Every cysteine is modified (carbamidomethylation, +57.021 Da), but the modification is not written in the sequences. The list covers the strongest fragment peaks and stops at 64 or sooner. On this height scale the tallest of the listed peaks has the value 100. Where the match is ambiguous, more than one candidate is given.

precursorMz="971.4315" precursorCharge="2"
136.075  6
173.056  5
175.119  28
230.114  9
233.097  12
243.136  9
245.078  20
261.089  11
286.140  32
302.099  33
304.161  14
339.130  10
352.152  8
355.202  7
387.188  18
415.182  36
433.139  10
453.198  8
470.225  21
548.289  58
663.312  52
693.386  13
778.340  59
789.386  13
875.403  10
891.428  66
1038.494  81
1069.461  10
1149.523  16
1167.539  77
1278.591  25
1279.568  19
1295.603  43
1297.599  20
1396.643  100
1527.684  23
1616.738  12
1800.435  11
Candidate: LGDEMTQEFIDDMIER
Estimated confidence: 99%
Other candidates: none
Elemental formula: C81H128N20O31S2 | Monoisotopic mass: 1940.8496 Da | Error: -0.6 ppm | Explained intensity: 81% | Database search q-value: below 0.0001 | Taxon: Gibberella zeae | Residues whose order the peaks leave open: L1-D3, M13-I14
Peak labels:
ion	m/z
internal-GD	173.06
y1	175.12
internal-TQ	230.11
internal-MT	233.10
internal-IE	243.14
internal-DE	245.08
internal-EM	261.09
b3	286.14
internal-GDE	302.10
y2	304.16
a4	387.19
b4	415.18
internal-GDEM	433.14
y4	548.29
y5	663.31
y6	778.34
y7	891.43
y8	1038.49
y9-H2O	1149.52
y9	1167.54
y10	1295.60
y11	1396.64
y12	1527.68

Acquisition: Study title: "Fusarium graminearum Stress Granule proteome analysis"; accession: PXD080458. The sample was obtained from Fusarium graminearum. Recorded for this sample: extract: stress granule-enriched fraction. Enzymatic digestion was performed using trypsin. The experiment used Q Exactive as its mass spectrometer.